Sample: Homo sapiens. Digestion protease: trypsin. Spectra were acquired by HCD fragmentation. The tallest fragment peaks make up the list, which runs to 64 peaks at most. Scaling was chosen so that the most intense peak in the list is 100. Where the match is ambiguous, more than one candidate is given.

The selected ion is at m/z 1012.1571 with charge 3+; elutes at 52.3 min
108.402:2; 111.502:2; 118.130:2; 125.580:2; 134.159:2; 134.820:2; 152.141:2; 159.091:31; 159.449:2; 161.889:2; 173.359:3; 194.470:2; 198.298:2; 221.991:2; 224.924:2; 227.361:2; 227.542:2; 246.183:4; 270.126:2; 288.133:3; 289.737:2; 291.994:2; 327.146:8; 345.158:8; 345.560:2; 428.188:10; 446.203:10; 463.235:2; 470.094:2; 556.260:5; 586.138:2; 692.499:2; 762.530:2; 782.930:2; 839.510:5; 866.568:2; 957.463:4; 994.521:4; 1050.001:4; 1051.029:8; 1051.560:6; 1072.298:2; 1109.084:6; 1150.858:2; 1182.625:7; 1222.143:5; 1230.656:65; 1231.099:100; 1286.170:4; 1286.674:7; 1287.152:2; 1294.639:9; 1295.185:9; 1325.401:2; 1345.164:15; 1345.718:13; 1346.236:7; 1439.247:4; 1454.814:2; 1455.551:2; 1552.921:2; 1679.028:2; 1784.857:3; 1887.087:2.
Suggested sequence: GTWTQPFDLASTREENFYVDETTVVK isolated at M+1
ID confidence: 0.60
Not ruled out: something unlisted, 0.40
Neutral mass: 3033.449 Da (M+1 peak)
Annotation: 246.183 y2, 1051.029 y18++, 1294.639 y22++, 1345.164 y23++, 345.158 b3, 446.203 b4, 327.146 b3-H2O, 556.260 b5-H2O, 159.091 immonium W